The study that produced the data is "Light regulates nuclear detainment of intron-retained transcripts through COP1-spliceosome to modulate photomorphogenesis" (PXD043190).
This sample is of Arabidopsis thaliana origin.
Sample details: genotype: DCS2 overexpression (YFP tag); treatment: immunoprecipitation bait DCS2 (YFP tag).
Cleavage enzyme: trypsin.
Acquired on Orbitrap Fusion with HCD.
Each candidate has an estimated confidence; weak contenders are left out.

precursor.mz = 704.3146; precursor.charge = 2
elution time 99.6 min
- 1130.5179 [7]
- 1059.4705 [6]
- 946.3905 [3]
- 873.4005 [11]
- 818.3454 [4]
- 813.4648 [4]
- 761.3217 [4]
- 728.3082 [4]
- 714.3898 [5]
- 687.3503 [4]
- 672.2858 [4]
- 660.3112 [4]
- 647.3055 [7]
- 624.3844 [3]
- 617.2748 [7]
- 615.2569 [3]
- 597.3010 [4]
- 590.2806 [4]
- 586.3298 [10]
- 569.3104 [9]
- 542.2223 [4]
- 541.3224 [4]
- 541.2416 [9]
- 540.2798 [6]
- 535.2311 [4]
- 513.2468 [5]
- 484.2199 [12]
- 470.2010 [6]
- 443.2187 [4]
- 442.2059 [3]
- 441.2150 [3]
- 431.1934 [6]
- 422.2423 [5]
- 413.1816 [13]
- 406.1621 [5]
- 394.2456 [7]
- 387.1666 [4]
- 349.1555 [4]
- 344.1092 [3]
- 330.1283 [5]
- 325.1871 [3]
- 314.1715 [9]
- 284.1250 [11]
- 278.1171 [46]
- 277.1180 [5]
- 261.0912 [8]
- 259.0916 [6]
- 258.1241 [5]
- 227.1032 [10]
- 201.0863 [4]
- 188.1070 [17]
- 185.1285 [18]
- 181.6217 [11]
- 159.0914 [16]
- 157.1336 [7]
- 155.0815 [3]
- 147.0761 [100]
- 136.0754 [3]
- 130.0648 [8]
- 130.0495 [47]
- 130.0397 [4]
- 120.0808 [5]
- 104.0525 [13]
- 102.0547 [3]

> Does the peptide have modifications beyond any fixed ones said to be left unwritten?
None to report.

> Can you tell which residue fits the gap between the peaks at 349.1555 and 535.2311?
The residue mass of tryptophan (W) is 186.0793, which matches the gap of 186.0756.

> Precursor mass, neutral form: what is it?
Mass (neutral) 1406.615 Da, computed as (m/z − 1.00728) × 2.

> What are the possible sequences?
LAEEFGPEWAMQ (very strong, 99%)

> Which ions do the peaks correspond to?
147.0761 -> y1, 278.1171 -> y2, 349.1555 -> y3, 535.2311 -> y4, 761.3217 -> y6, 818.3454 -> y7, 185.1285 -> b2, 314.1715 -> b3, 443.2187 -> b4, 590.2806 -> b5, 647.3055 -> b6, 873.4005 -> b8, 1059.4705 -> b9, 1130.5179 -> b10, 130.0495 -> y1-NH3, 261.0912 -> y2-NH3, 157.1336 -> a2, 155.0815 -> GP internal, 201.0863 -> AE internal, 227.1032 -> PE internal, 258.1241 -> WA internal, 259.0916 -> EE internal, 277.1180 -> EF internal, 284.1250 -> GPE internal, 330.1283 -> AEE internal, 387.1666 -> EWA internal, 406.1621 -> EEF internal, 413.1816 -> PEW internal, 431.1934 -> EFGP internal, 470.2010 -> GPEW internal, 484.2199 -> PEWA internal, 615.2569 -> PEWAM internal, 102.0547 -> immonium E, 104.0525 -> immonium M, 120.0808 -> immonium F, 159.0914 -> immonium W

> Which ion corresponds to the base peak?
The ion y1 gives the peak at m/z 147.0761; it corresponds to the last residue (Q), charge 1+.

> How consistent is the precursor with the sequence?
Compared with the calculated m/z (704.3161), the error amounts to -2.1 ppm.